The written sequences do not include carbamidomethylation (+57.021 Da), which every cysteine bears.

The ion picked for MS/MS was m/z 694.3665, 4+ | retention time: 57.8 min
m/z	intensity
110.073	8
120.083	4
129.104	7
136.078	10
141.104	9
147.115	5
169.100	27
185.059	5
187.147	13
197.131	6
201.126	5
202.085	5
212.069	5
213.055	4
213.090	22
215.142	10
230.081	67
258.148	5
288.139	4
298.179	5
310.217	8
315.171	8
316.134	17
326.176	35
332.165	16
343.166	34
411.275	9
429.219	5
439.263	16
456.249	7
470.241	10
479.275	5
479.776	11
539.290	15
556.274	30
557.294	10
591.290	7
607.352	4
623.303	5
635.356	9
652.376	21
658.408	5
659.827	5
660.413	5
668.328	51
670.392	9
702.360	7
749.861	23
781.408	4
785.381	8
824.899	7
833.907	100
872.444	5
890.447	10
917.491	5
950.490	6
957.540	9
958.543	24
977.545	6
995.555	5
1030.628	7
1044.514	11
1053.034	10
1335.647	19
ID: DNILTLPDILPAYPGHGDSTTIGHEK
Estimated probability: 99%
Modified residues: none
Formula: C123H192N32O41
Cleavages seen: 13 of 25
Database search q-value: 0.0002
Organism: Brochothrix thermosphacta
Precursor neutral mass: 2773.437 Da
What each peak is: {"147.115": "y1", "470.241": "y4", "1044.514": "y10", "591.290": "y11++", "1335.647": "y13", "668.328": "y13++", "749.861": "y14++", "785.381": "y15++", "833.907": "y16++", "556.274": "y16+++", "890.447": "y17++", "1053.034": "y20++", "702.360": "y20+++", "230.081": "b2", "343.166": "b3", "456.249": "b4", "670.392": "b6", "995.555": "b9", "129.104": "y1-H2O", "258.148": "y2-H2O", "824.899": "y16-H2O++", "212.069": "b2-H2O", "213.055": "b2-NH3", "539.290": "b5-H2O", "652.376": "b6-H2O", "977.545": "b9-H2O", "202.085": "a2", "315.171": "a3", "141.104": "int. PA-CO", "169.100": "int. PA", "187.147": "int. LT-CO", "197.131": "int. LT-H2O", "213.090": "int. PD", "215.142": "int. LT", "326.176": "int. LPD", "332.165": "int. PAY", "429.219": "int. PAYP", "439.263": "int. LPDI", "607.352": "int. PDILPA", "623.303": "int. PAYPGH", "110.073": "immonium H", "136.078": "immonium Y"}

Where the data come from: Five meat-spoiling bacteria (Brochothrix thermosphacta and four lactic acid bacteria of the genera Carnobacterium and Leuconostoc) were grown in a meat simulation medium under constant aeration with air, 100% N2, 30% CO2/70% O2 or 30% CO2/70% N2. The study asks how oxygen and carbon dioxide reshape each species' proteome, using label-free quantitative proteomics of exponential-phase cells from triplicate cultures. Sample conditions: material: bacterial cells; medium: meat simulation medium; time: exponential growth phase. Digestion enzyme: trypsin. Data were collected with HCD fragmentation on Q Exactive HF-X.